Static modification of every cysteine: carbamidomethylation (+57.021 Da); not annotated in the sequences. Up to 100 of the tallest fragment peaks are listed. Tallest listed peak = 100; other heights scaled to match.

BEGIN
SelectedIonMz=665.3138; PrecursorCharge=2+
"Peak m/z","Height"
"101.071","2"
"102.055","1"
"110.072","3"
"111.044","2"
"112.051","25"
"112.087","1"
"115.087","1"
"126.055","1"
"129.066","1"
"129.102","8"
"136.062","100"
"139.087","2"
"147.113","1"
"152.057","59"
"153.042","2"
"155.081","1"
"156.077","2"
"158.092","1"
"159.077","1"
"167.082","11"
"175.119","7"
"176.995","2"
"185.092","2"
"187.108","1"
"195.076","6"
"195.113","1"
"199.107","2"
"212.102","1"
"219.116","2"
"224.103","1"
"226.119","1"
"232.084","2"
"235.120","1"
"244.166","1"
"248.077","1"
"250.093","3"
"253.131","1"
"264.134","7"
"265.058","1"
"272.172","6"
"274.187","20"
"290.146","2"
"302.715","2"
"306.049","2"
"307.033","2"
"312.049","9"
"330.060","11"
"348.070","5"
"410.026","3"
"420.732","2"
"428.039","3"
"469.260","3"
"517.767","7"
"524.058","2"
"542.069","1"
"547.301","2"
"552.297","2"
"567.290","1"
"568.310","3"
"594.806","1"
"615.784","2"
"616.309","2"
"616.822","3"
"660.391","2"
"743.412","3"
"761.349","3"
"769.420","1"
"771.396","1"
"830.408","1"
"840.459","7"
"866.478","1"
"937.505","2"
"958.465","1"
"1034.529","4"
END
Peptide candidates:
1. GAPS[Phospho]PPPKEDVR (85%)
Calculated mass: 1328.6126 Da
Error: +0.4 ppm
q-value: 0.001
Organism: Neurospora crassa
Neutral mass: 1328.613 Da
Stretches of unproven order: G1-A2, P7-D10
Peak annotations: {"y1 +R": 175.119, "y2 +V": 274.187, "y6": 743.412, "y7 +P": 840.459, "y7++": 420.732, "y8 +P": 937.505, "y8++": 469.260, "b2 +GA": 129.066, "b3 +P": 226.119, "y1-NH3": 158.092, "y10-H3PO4++": 552.297, "b10-H3PO4": 958.465, "a2": 101.071, "immonium E": 102.055, "immonium R-NH3": 112.087}

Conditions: This one is from Neurospora crassa. The protease used was trypsin. Instrument | Q Exactive.